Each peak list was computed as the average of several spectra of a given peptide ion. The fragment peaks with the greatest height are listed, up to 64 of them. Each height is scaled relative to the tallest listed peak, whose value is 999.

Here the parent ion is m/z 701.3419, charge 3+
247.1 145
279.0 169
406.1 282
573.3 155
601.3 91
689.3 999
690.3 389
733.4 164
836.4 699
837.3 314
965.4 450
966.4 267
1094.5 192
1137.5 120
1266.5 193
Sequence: VKDYLLM(ox)EEEFVASQER (prob. 0.90)
PTMs: oxidation on M7 | Elemental formula: C92H144N22O32S
Explained peaks: 689.3: y6, 836.4: y7, 965.4: y8, 690.3: y6 iso1, 837.3: y7 iso1, 966.4: y8 iso1, 1266.5: b10, 1094.5: y9, 733.4: y12-H2O^2+, 573.3: y5-NH3, 1137.5: b9, 601.3: b5-H2O

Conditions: The sample was prepared from Zea mays. MS2 fragmentation method: HCD. MS2 resolution: low (0.5 m/z tolerance).